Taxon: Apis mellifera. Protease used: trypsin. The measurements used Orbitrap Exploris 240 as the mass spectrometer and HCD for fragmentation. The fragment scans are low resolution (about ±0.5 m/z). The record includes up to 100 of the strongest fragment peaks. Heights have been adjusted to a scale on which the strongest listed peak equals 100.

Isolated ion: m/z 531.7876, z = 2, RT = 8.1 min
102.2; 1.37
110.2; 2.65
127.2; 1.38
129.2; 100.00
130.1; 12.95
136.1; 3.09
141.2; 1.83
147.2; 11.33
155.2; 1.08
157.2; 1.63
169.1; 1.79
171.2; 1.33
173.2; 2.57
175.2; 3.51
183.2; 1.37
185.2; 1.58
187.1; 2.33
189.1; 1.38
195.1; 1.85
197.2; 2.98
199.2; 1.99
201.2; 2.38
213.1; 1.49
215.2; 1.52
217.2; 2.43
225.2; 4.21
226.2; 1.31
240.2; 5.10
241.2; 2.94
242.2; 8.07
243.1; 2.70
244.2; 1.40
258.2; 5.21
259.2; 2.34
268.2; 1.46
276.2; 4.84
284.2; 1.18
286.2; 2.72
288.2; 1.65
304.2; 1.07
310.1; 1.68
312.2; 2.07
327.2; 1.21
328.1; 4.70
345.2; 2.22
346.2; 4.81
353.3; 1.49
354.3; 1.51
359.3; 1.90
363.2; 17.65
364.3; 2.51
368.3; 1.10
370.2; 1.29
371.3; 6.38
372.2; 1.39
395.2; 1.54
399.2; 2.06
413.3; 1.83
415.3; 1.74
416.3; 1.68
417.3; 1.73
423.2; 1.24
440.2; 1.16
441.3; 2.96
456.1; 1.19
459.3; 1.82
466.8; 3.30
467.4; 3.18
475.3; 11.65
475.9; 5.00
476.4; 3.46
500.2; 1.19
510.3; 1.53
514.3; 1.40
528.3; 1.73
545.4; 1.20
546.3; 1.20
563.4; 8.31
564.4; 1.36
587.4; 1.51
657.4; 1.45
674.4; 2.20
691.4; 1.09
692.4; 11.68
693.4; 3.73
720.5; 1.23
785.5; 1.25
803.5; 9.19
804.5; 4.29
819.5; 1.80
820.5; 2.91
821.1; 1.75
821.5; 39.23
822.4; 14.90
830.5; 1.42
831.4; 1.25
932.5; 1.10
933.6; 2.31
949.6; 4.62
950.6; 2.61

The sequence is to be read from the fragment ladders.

The precursor m/z of 531.7876 at charge 2+ translates to a neutral mass of 1061.561 Da.

y ladder, read from the C-terminal end, beginning with water plus a proton (19.018):
y1 147.2: +128.2 = K/Q
y2 276.2: +129.0 = E
y3 363.2: +87.0 = S
y5 563.4: +200.2 = a gap, perhaps A + E, or C + P, or L/I + S, or T + V
y6 692.4: +129.0 = E
y7 821.5: +129.1 = E
y8 949.6: +128.1 = K/Q
Between the last y ion and the whole peptide (MH+): 113.0 = L/I

b series | from N-terminus | start H+ (1.007):
b2 242.2: +241.2 = a gap, perhaps K/Q + L/I
b3 371.3: +129.1 = E

These steps get as far as L(K/Q)EE<200.2>SE(K/Q), leaving the gaps open. Any L could be I.

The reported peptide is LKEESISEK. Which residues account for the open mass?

200.2 Da is SI, whose residues add up to 200.116.
Total: 1061.560 Da calculated, 1061.561 Da from the precursor.

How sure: firm, 99%
Assignments: y1 at 147.2, y2 at 276.2, y3 at 363.2, y5 at 563.4, y6 at 692.4, y7 at 821.5, y8 at 949.6, y8++ at 475.3, b2 at 242.2, b3 at 371.3, y1-H2O at 129.2, y2-H2O at 258.2, y3-H2O at 345.2, y3-NH3 at 346.2, y6-H2O at 674.4, y7-H2O at 803.5, b2-NH3 at 225.2, y3 13C at 364.3, b3 13C at 372.2, y5 13C at 564.4, y6 13C at 693.4, y7 13C at 822.4, y8 13C at 950.6